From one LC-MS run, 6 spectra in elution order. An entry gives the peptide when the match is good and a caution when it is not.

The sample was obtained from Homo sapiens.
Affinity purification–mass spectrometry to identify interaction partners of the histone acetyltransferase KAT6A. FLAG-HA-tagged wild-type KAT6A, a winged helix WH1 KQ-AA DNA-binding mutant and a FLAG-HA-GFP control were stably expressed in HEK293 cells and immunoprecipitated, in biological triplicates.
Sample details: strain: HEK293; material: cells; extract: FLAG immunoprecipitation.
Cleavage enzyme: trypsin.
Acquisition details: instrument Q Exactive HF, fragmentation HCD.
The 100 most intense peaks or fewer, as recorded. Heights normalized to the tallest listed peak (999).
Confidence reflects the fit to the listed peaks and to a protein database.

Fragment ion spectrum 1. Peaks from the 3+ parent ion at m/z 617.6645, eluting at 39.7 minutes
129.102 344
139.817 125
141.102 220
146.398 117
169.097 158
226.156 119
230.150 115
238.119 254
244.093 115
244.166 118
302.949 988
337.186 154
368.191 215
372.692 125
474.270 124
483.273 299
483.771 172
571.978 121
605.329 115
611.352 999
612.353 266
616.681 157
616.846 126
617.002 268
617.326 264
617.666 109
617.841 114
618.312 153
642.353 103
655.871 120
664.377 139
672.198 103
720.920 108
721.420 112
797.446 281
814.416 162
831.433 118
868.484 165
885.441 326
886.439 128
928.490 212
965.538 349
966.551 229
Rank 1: none found

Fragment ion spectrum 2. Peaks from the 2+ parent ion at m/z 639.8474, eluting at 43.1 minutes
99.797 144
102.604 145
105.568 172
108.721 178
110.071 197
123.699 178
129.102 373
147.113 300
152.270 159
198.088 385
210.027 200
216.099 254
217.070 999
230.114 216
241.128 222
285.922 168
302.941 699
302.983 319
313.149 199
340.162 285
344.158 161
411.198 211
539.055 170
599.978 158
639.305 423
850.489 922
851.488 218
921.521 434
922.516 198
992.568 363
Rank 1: no confident match

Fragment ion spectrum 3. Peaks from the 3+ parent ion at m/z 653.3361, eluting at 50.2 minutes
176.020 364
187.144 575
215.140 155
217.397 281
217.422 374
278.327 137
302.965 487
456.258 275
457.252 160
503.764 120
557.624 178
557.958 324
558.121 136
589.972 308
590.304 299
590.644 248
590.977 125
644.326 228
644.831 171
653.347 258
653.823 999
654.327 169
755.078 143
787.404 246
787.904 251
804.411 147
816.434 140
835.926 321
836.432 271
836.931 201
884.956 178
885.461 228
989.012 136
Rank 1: none found

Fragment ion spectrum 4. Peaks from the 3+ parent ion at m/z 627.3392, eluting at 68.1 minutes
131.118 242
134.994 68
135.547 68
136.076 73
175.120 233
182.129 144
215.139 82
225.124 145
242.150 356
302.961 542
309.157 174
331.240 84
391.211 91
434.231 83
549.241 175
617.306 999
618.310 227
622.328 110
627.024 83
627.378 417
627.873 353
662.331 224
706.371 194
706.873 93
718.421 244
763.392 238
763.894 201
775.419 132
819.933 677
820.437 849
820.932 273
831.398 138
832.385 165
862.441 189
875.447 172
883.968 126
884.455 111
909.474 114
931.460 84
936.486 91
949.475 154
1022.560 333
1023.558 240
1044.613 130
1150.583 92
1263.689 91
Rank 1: unknown

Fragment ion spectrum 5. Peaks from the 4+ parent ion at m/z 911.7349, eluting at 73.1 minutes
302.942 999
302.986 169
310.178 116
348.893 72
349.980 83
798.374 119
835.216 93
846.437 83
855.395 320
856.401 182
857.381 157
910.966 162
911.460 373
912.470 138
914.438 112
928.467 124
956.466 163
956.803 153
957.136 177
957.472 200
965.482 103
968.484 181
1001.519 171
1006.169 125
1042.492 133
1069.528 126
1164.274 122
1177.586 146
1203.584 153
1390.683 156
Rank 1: unknown

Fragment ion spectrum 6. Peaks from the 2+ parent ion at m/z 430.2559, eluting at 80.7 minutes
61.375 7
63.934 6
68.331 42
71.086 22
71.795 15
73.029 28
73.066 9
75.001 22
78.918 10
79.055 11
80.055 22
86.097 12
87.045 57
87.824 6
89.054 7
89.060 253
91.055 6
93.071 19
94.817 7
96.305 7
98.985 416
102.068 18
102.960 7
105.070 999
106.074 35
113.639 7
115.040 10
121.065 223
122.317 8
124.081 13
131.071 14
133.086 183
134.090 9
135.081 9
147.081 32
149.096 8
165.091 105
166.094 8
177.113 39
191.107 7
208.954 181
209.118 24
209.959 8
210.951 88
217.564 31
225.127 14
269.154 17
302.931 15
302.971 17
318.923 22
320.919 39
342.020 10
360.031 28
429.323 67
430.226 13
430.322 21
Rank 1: unassigned